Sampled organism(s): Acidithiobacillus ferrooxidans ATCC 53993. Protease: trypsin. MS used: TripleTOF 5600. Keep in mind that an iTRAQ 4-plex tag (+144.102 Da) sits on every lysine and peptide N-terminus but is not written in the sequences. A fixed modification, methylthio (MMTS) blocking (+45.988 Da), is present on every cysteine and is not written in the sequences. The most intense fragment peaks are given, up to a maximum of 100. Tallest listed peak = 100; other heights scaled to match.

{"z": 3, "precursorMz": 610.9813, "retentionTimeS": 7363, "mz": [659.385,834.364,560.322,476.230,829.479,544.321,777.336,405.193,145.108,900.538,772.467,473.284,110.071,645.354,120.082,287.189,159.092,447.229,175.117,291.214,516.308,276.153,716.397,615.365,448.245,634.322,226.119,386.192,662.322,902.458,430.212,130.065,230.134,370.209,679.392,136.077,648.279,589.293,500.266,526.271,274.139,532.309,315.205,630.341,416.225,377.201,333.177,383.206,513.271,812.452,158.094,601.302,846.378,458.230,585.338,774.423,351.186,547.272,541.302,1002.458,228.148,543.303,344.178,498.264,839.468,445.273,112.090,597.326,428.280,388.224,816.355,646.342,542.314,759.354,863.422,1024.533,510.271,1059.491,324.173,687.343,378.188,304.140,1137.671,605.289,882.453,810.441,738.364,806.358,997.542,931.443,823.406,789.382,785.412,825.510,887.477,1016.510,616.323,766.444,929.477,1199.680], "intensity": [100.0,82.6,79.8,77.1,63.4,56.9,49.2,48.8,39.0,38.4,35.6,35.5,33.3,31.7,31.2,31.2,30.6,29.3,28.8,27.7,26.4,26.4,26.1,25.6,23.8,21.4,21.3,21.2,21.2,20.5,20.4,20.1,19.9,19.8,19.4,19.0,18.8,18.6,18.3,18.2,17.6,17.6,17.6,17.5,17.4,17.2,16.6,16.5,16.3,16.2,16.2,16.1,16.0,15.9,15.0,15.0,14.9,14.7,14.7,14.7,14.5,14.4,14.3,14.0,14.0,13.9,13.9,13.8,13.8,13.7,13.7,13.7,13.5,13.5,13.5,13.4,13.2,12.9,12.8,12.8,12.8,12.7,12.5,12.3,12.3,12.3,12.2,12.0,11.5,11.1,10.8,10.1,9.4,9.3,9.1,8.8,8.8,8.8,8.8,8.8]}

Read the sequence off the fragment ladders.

From precursor m/z 610.9813 and charge 3+, the neutral mass comes to 1829.922 Da.

y series, read from the C-terminus, beginning at water plus a proton (19.018):
y1 175.117: +156.099 = R
y? 447.229: +272.112 = an unresolved gap
y? 560.322: +113.093 = L/I
y? 659.385: +99.063 = V
y? 772.467: +113.082 = L/I
y? 829.479: +57.012 = G
Last y ion to whole peptide (MH+): 1001.45 = an unresolved gap

Here is the b series, read from the N-terminus and starting from a proton (1.007):
b1 276.153: +275.146 = M with the terminal +144.10
b2 405.193: +129.040 = E
b3 476.230: +71.037 = A
b4 662.322: +186.092 = W
b5 777.336: +115.014 = D
b6 834.364: +57.028 = G
b8 1002.458: +168.094 = tentatively A + P, order unknown

Sequence with mass gaps: MEAWDG<gap 168.094>GLVL<gap 272.112>R. Read L as L or I.

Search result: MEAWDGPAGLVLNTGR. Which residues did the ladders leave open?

The gap of 168.094 is PA, calculated 168.090.
The gap of 272.112 is NTG, calculated 272.112.
Calculated mass 1829.922 Da; observed 1829.922 Da.

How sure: 99%
Matched peaks:
y1	175.117
y4	447.229
y5	560.322
y6	659.385
y7	772.467
y8	829.479
y9	900.538
b1	276.153
b2	405.193
b3	476.230
b4	662.322
b5	777.336
b6	834.364
b8	1002.458
y1-NH3	158.094
y4-NH3	430.212
y5-H2O	542.314
y8-NH3	812.452
b6-H2O	816.355
a2	377.201
a6	806.358
int. GPA	226.119
imm W	159.092
Likely also present: GITGAAQADWAEVLER (3+), giving b4 473.284, b5 544.321, y5 645.354, y6 716.397, b9 929.477